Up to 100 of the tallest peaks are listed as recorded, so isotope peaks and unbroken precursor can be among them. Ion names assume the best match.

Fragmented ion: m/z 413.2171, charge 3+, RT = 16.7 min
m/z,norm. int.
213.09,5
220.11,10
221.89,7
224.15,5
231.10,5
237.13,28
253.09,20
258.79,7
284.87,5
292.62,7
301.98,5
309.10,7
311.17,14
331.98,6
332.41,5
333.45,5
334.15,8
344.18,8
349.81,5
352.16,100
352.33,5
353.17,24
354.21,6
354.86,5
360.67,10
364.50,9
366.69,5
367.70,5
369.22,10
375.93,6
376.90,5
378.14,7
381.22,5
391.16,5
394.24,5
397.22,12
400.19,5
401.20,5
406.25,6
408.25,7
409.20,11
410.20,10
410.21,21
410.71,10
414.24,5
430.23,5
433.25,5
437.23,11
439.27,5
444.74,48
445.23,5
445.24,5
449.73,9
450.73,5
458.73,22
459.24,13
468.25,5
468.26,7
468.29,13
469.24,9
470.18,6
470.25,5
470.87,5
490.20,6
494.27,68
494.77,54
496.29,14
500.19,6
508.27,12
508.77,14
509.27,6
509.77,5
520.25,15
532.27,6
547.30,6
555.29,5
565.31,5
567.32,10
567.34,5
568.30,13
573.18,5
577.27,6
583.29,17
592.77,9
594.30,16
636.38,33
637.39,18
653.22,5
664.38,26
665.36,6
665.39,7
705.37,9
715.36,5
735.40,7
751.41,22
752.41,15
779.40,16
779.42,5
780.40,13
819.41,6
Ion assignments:
237.13  b2+ +VH
352.16  b3+ +D
520.25  b5+ +PA
577.27  b6+ +G
705.37  b7+ +K
819.41  b9+ +GG
410.21  b9++
458.73  b10++ +P
508.27  b11++ +V
334.15  b3-H2O+
344.18  b7-H2O++
449.73  b10-H2O++
311.17  internal GGPV
354.21  internal PAGK
468.25  internal PAGKGG
353.17  b3+ isotope
410.71  b9++ isotope
459.24  b10++ isotope
508.77  b11++ isotope
509.27  b11++ 2nd isotope
Matches:
- VHDPAGKGGPVFG	0.99
Mods: none
Monoisotopic mass: 1236.6251 Da
Precursor error: +3.5 ppm
Intensity explained: 29%
Protein: Uncharacterized protein LOC101498325 (LOC101498325, A0A3Q7XRS6)
Measured neutral mass: 1236.629 Da
Order not fixed by the main ion series: V1-H2, P4-A5, F12-G13

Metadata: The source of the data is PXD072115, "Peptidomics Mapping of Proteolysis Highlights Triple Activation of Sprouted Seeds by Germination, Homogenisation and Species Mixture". The mass spectrometer used for acquisition was timsTOF Pro.